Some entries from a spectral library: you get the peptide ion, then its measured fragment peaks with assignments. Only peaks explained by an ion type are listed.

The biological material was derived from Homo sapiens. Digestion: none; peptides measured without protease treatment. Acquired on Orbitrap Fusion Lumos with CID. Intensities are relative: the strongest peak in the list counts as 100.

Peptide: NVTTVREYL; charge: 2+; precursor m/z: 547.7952
186.124	16	a2
214.118	14	b2
473.245	9	b8-H2O 2+
473.740	7	b8-NH3 2+
482.248	27	b8 2+
580.307	21	y4
679.380	12	y5
780.427	19	y6
881.472	100	y7
963.492	14	b8
Estimated probability: 99%